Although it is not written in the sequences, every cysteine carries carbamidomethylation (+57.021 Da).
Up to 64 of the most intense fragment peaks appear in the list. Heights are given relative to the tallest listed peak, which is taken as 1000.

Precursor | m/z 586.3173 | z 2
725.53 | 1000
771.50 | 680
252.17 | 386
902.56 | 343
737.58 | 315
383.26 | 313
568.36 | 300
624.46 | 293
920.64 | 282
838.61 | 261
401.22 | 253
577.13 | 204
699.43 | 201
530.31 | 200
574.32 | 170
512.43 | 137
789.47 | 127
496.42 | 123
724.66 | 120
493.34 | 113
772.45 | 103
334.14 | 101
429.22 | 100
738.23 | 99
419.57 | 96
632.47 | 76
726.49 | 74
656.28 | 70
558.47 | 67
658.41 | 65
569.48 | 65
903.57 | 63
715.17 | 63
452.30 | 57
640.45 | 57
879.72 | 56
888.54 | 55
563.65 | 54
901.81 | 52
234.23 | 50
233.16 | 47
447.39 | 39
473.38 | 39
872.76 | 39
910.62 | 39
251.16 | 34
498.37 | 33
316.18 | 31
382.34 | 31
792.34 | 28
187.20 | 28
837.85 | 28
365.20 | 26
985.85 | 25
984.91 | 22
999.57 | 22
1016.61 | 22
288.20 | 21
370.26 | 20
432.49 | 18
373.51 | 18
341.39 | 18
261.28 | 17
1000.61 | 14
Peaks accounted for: 187.20 -> b2, 234.23 -> y2-H2O, 252.17 -> y2, 316.18 -> b3-H2O, 334.14 -> b3, 365.20 -> y3-H2O, 383.26 -> y3, 429.22 -> b4-H2O, 447.39 -> b4, 493.34 -> y8++, 496.42 -> y4, 530.31 -> b5-H2O, 624.46 -> y5, 658.41 -> b6-H2O, 725.53 -> y6, 726.49 -> y6 isotope, 771.50 -> b7-H2O, 789.47 -> b7, 838.61 -> y7, 902.56 -> b8-H2O, 920.64 -> b8, 999.57 -> b9-H2O
Candidates, best first:
#1 EGFITQLMPK(+8.01) (prob. 99%)
Mods: a heavy SILAC label on K10; Chemical formula: C47[13C]6H86N10[15N]2O15S; Error: +0.2 ppm; Matched intensity: 59%; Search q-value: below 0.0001; Taxon: Staphylococcus aureus

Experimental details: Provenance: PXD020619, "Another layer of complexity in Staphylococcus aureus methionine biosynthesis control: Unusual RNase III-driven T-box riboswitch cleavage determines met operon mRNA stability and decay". Species: Staphylococcus aureus subsp. aureus str. Newman. The sample: strain: Newman; material: cells; medium: chemically defined medium without methionine; treatment: methionine addition after methionine deprivation; dose: 10 mM methionine. Protease: trypsin. Fragment masses are of low resolution, good to about 0.5 m/z.